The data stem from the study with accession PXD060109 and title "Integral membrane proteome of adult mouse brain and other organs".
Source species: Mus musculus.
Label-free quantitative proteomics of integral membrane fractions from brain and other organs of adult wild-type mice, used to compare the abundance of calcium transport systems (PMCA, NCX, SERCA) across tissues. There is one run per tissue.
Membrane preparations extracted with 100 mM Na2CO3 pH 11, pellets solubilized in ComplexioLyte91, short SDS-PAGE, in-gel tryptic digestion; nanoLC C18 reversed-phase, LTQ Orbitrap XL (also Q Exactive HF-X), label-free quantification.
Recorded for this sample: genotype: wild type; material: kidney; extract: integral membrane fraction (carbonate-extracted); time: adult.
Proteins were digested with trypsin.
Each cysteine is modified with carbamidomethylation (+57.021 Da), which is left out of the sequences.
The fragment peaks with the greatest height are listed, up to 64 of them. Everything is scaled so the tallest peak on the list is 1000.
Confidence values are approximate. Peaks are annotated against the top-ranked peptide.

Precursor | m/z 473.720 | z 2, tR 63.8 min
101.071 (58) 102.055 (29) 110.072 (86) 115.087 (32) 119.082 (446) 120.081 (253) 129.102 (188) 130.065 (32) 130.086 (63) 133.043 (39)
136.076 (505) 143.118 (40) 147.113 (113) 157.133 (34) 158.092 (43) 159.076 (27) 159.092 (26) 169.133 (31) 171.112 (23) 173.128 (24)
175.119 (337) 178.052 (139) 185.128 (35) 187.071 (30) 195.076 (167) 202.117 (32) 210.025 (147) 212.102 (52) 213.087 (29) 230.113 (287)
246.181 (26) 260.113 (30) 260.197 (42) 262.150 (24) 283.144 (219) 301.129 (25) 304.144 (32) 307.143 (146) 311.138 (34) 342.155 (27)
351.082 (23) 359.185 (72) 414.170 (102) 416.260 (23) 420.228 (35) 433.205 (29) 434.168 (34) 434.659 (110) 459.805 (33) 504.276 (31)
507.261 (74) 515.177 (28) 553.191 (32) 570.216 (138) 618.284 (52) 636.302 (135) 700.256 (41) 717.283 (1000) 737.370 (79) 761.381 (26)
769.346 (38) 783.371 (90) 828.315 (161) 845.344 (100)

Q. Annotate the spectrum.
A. 147.113 = y1, 307.143 = y2, 420.228 = y3, 507.261 = y4, 636.302 = y5, 783.371 = y6, 311.138 = b2, 129.102 = y1-H2O, 130.086 = y1-NH3, 283.144 = a2, 102.055 = imm. E, 120.081 = imm. F, 133.043 = imm. C(cam), 136.076 = imm. Y

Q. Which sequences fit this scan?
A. YFESLCK - 99%